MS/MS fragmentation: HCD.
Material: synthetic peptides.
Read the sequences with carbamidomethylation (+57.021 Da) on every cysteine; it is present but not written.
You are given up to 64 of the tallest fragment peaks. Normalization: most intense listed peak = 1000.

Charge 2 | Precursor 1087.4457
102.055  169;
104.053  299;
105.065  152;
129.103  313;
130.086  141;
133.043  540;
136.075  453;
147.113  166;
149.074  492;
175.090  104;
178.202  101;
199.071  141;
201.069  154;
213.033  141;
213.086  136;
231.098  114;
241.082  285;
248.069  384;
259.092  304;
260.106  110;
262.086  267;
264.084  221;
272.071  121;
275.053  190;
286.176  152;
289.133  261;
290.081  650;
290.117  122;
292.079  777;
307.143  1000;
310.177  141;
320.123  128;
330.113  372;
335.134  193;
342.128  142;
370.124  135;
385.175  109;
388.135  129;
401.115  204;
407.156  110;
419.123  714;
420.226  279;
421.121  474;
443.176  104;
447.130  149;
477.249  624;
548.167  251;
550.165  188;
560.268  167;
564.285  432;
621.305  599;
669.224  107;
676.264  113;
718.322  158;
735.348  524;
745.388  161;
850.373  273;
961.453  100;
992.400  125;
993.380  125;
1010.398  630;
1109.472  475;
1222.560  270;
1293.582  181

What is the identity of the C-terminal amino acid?
That is lysine (K).

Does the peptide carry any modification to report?
No, none to report.

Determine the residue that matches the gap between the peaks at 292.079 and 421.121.
gap=129.042; residue=glutamate (E); residue mass=129.043

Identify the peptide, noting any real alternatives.
MCEEETTALVCDNGSGLCK
Estimated probability: 99%

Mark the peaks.
307.143 (y(2)); 292.079 (b(2)); 419.123 (int(CEE)); 290.081 (int(CE)); 1010.398 (y(9)); 477.249 (y(4)); 621.305 (y(6)); 133.043 (imm. C(cam)); 735.348 (y(7)); 1109.472 (y(10)); 421.121 (b(3)); 564.285 (y(5)); 129.103 (y(1)-H2O); 259.092 (int(EE)); 104.053 (imm. M); 241.082 (int(EE-H2O)); 420.226 (y(3)); 850.373 (y(8)); 1222.560 (y(11)); 262.086 (int(CE-CO)); 289.133 (y(2)-H2O); 548.167 (int(CEEE)); 264.084 (a(2)); 401.115 (int(CEE-H2O)); 550.165 (b(4)); 1293.582 (y(12)); 102.055 (imm. E); 147.113 (y(1)); 718.322 (y(7)-NH3); 286.176 (int(TAL)); 447.130 (int(CDNG)); 130.086 (y(1)-NH3); 213.086 (int(ET-H2O)); 370.124 (int(EEE-H2O)); 388.135 (int(EEE)); 992.400 (y(9)-H2O); 993.380 (y(9)-NH3); 290.117 (y(2)-NH3); 272.071 (int(CE-H2O)); 231.098 (int(ET)); 260.106 (int(VC))

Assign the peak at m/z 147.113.
The peak at m/z 147.113 is the ion y(1), which here means the last residue (K), charge 1+.

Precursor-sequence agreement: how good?
Calculated m/z: 1087.4471; error: -1.3 ppm.